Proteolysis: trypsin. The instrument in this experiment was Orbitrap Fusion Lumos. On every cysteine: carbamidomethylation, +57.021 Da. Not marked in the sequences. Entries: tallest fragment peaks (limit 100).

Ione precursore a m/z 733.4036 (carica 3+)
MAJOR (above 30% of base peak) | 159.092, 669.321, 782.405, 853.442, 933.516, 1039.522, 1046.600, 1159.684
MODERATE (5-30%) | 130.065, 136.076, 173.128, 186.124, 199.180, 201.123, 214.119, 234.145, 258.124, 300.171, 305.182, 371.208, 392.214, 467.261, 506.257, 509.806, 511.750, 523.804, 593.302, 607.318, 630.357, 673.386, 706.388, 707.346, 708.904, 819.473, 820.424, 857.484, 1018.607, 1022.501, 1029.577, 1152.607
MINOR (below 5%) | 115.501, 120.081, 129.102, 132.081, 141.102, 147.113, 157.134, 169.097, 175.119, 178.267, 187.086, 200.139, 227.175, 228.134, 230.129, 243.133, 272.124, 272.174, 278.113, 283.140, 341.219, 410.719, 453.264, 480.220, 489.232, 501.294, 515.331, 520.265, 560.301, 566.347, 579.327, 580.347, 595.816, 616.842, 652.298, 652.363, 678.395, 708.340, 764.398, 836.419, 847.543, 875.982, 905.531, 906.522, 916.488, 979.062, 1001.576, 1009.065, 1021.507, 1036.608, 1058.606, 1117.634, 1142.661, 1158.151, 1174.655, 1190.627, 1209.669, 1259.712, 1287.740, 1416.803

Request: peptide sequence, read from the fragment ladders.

Precursor m/z = 733.4036, charge = 3+, neutral mass = 2197.189 Da.

From the C-terminus, the y series, with water plus one proton (19.018) as its origin:
y1 147.113: +128.095 = K
y2 234.145: +87.032 = S
y3 305.182: +71.037 = A
y4 392.214: +87.032 = S
y5 506.257: +114.043 = N
y6 669.321: +163.064 = Y
y7 782.405: +113.084 = L/I
y8 853.442: +71.037 = A
y9 1039.522: +186.080 = W
y10 1152.607: +113.085 = L/I
From the end of the y ladder to the whole peptide (MH+): 1045.59 = a gap of unknown composition

Reading the b ions from the N-terminus, with a proton (1.007) as the start:
b2 227.175: +226.168 = perhaps L/I + L/I
b(n) 607.318: +380.143 = a gap of unknown composition
b(n) 706.388: +99.070 = V
b(n) 819.473: +113.085 = L/I
b(n) 933.516: +114.043 = N
b(n) 1046.600: +113.084 = L/I
b(n) 1159.684: +113.084 = L/I
b(n) 1416.803: +257.119 = a gap, perhaps A + W, or E + K, or E + Q

Sequence with mass gaps: [226.168 Da][380.143 Da]VLNLLWALYNSASK. Read L as L or I.

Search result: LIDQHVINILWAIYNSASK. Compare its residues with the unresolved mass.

- LI: calculated 226.168, observed 226.168
- DQH: calculated 380.144, observed 380.143
Total: 2197.190 Da calculated, 2197.189 Da from the precursor.

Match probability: 99%
What each peak is: y1-H2O (129.102), imm Y (136.076), y1 (147.113), imm W (159.092), a2 (199.180), IN-CO internal (200.139), b2 (227.175), IN internal (228.134), WA-CO internal (230.129), y2 (234.145), WA internal (258.124), LW-CO internal (272.174), YN internal (278.113), LW internal (300.171), y3 (305.182), INI internal (341.219), LWA internal (371.208), y4 (392.214), b8++ (467.261), DQHV internal (480.220), y5-NH3 (489.232), y5 (506.257), y9-NH3++ (511.750), y9++ (520.265), b9++ (523.804), a5 (579.327), b10++ (580.347), b5 (607.318), y6-NH3 (652.298), y6 (669.321), b11++ (673.386), a6 (678.395), b6 (706.388), b12++ (708.904), y7-H2O (764.398), y7 (782.405), b7 (819.473), y8-NH3 (836.419), y8 (853.442), b8-NH3 (916.488), b8 (933.516), a9 (1018.607), y9-H2O (1021.507), y9-NH3 (1022.501), b9-NH3 (1029.577), y9 (1039.522), b9 (1046.600), b10-NH3 (1142.661), y10 (1152.607), b10 (1159.684), b12 (1416.803)